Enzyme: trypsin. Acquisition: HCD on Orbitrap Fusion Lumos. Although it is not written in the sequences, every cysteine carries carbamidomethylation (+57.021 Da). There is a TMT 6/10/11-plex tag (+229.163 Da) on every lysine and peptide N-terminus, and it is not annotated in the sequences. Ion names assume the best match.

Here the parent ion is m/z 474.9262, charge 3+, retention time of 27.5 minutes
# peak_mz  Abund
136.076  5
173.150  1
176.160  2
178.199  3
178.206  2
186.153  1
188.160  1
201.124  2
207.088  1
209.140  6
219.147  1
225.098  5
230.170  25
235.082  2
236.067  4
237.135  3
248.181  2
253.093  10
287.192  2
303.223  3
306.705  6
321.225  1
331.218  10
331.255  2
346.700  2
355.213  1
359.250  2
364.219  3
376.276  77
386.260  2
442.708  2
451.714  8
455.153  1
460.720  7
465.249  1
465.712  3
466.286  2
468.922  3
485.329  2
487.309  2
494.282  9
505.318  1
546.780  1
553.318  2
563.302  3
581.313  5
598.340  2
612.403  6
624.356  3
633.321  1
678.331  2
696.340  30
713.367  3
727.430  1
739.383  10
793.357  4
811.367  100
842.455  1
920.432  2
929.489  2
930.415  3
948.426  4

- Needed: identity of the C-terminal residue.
  Lysine (K).

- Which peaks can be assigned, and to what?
  811.367 (b5); 376.276 (y1); 696.340 (b4); 230.170 (tag ion); 331.218 (b1); 253.093 (int. DH); 494.282 (b2); 306.705 (y3++); 612.403 (y3); 209.140 (int. HV-CO); 581.313 (b3); 225.098 (int. DH-CO); 136.076 (immonium Y); 948.426 (b6); 793.357 (b5-H2O); 465.712 (b6-H2O++); 237.135 (int. HV); 303.223 (a1); 930.415 (b6-H2O); 563.302 (b3-H2O); 364.219 (y4++); 468.922 (prec-H2O+++); 359.250 (y1-NH3); 466.286 (a2); 920.432 (a6); 553.318 (a3); 678.331 (b4-H2O); 929.489 (y6); 355.213 (y4-H2O++); 842.455 (y5); 727.430 (y4); 465.249 (y6++); 455.153 (int. SDDH); 546.780 (y7++)

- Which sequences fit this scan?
  #1 TYSDDHVK (prob. 99%)

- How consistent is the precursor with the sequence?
  Taking 474.9258 as the calculated m/z, the error equals +0.8 ppm.